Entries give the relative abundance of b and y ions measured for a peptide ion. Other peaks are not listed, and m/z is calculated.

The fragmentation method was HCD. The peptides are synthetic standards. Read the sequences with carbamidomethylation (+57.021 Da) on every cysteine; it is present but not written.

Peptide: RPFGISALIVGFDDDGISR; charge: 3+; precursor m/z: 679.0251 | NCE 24
175.119 36 y1
262.151 68 y2
365.206 84 b7^2+
421.748 378 b8^2+
432.257 68 y4
462.707 60 y8^2+
478.290 382 b9^2+
491.217 29 y9^2+
527.824 124 b10^2+
540.751 279 y10^2+
547.283 56 y5
556.335 113 b11^2+
571.335 30 b5
597.293 34 y11^2+
658.367 16 b6
662.310 110 y6
729.404 204 b7
777.337 253 y7
842.488 644 b8
924.406 325 y8
955.572 643 b9
981.427 999 y9
1054.641 89 b10
1080.496 327 y10
1111.662 79 b11
1193.580 50 y11

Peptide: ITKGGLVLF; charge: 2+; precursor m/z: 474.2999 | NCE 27
166.086 818 y1
215.139 46 b2
279.170 394 y2
335.218 60 b7^2+
343.234 15 b3
391.760 28 b8^2+
457.277 22 b5
570.361 152 b6
669.429 999 b7
733.461 136 y7
782.513 374 b8
834.508 201 y8

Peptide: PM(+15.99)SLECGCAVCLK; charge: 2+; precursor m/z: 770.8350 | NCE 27
147.113 143 y1
245.095 736 b2
260.197 161 y2
332.127 235 b3
420.228 586 y3
445.212 166 b4
519.296 166 y4
574.254 221 b5
590.333 110 y5
605.275 22 y10^2+
648.791 48 y11^2+
722.309 144 y12^2+
734.285 84 b6
750.364 75 y6
807.385 358 y7
951.337 62 b8
967.416 615 y8
1022.374 149 b9
1096.458 585 y9
1121.442 206 b10
1209.542 257 y10
1281.473 63 b11
1296.574 999 y11
1443.610 82 y12

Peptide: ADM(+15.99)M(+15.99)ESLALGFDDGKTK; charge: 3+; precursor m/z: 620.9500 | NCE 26
147.113 56 y1
187.071 86 b2
248.160 55 y2
274.656 13 y5^2+
332.169 25 y6^2+
334.107 84 b3
405.703 133 y7^2+
433.277 85 y4
434.214 319 y8^2+
481.142 39 b4
490.756 303 y9^2+
526.275 150 y10^2+
548.304 128 y5
582.817 36 y11^2+
610.185 53 b5
626.333 122 y12^2+
663.331 282 y6
690.854 161 y13^2+
697.217 128 b6
764.372 244 y14^2+
810.301 137 b7
810.399 174 y7
837.889 230 y15^2+
867.421 999 y8
881.338 457 b8
895.403 79 y16^2+
980.505 237 y9
994.422 37 b9
1051.542 88 y10

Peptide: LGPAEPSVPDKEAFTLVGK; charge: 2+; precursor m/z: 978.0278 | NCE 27
147.113 24 y1
204.134 159 y2
268.166 72 b3
303.203 158 y3
339.203 91 b4
416.287 53 y4
468.245 518 b5
517.334 57 y5
664.403 48 y6
744.409 522 y14^2+
751.398 341 b8
808.930 91 y15^2+
826.930 66 b16^2+
876.464 76 b17^2+
892.975 570 y17^2+
921.486 252 y18^2+
963.478 44 b10
992.578 79 y9
1204.657 570 y11
1303.726 44 y12
1390.758 47 y13
1487.810 999 y14
1616.853 58 y15
1652.853 55 b16
1751.921 36 b17